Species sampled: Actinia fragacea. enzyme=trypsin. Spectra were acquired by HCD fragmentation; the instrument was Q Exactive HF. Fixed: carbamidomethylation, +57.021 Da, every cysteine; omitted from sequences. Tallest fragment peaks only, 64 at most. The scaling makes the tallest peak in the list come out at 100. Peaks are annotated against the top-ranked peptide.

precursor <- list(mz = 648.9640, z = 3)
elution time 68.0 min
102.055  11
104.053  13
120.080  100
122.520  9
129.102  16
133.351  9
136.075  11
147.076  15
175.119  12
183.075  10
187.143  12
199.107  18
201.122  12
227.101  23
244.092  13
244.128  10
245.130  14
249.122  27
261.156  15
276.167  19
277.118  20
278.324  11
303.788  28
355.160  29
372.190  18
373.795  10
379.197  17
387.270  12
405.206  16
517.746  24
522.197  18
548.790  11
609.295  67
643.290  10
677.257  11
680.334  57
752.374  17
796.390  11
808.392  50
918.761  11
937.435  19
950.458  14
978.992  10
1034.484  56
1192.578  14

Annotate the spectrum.
175.119 y1 +R
276.167 y2 +T
405.206 y3 +E
609.295 y5 +GF
680.334 y6 +A
808.392 y7 +Q
937.435 y8 +E
1034.484 y9 +P
517.746 y9++
277.118 b2 +EF
372.190 b3-H2O
102.055 a1
249.122 a2
643.290 precursor-NH3+++
199.107 int(PE-CO)
227.101 int(PE)
244.092 int(EN)
245.130 int(LM)
355.160 int(PEQ)
522.197 int(MENF)
104.053 imm(M)
120.080 imm(F)

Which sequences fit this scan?
EFLMENFPEQAGFETR, 99%

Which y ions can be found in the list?
y1, y2, y3, y5, y6, y7, y8 and y9.

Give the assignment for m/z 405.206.
The signal at m/z 405.206 is annotated y3: the last 3 residues (ETR), charge 1+.